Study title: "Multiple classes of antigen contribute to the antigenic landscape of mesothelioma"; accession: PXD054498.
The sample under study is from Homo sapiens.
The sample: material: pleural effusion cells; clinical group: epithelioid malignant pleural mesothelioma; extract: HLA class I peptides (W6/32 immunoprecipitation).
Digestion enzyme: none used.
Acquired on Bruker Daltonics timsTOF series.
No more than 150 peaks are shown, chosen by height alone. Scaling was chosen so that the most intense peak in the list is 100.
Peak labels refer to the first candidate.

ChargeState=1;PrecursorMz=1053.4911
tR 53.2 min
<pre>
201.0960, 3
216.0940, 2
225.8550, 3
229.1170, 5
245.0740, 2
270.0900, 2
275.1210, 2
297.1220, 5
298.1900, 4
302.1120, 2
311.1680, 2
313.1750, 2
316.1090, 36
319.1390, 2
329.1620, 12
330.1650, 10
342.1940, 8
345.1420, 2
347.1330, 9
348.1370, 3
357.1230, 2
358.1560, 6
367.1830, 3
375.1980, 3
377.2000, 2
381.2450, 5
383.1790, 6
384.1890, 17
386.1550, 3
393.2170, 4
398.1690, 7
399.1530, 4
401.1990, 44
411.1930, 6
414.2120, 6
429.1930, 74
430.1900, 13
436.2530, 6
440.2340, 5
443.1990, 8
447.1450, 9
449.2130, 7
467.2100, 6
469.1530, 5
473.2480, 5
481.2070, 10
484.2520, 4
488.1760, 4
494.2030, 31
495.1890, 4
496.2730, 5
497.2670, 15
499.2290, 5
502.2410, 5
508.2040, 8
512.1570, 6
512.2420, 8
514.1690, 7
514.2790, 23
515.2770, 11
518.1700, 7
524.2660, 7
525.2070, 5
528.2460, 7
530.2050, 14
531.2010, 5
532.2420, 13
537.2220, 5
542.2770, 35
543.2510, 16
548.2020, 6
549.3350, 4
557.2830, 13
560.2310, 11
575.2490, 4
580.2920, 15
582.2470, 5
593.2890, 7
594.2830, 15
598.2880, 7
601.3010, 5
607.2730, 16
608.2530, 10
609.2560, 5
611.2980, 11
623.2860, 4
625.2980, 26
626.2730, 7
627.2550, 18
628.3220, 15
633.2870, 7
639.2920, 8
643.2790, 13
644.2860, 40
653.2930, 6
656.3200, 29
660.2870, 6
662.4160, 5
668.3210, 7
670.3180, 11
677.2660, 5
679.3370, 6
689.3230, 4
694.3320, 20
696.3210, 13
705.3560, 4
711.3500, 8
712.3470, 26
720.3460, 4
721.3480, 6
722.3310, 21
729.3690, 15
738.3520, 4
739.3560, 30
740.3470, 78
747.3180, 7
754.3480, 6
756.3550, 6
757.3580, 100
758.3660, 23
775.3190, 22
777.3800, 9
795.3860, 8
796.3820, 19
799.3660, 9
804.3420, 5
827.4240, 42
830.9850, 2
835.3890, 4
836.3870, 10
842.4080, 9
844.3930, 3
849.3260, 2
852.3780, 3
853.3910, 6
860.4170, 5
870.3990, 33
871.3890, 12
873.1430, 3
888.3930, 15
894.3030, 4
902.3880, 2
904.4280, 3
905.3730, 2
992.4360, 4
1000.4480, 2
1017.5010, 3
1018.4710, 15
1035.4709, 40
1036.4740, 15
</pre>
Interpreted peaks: y2+ +MF at 297.1220, y3+ +T at 398.1690, y5+ +LN at 625.2980, y6+ +I at 738.3520, y7+ +D at 853.3910, b3+ +AED at 316.1090, b4+ +I at 429.1930, b5+ +L at 542.2770, b6+ +N at 656.3200, b7+ +T at 757.3580, b8+ +M at 888.3930, y4-H2O+ at 494.2030, y4-NH3+ at 495.1890, y5-H2O+ at 607.2730, y5-NH3+ at 608.2530, y6-H2O+ at 720.3460, y6-NH3+ at 721.3480, y7-H2O+ at 835.3890, y7-NH3+ at 836.3870, b4-H2O+ at 411.1930, b5-H2O+ at 524.2660, b6-NH3+ at 639.2920, b7-H2O+ at 739.3560, b7-NH3+ at 740.3470, b8-H2O+ at 870.3990, b8-NH3+ at 871.3890, a4+ at 401.1990, a5+ at 514.2790, a6+ at 628.3220, a7+ at 729.3690, a8+ at 860.4170, prec-H2O+ at 1035.4709, internal NT at 216.0940, internal DI at 229.1170, internal ED at 245.0740, internal DIL at 342.1940, internal NTM at 347.1330, internal EDI at 358.1560, internal NTM iso1 at 348.1370, b4+ iso1 at 430.1900, a5+ iso1 at 515.2770, y5-NH3+ iso1 at 609.2560, b7+ iso1 at 758.3660, prec-H2O+ iso1 at 1036.4740
Peptide: AEDILNTMF
Reliability: high
Modifications: none | Formula: C46H72N10O16S | Theoretical neutral mass: 1052.4848 Da | Bonds covered: 7 of 8 | Protein's organism: Homo sapiens | Residues whose order the peaks leave open: A1-E2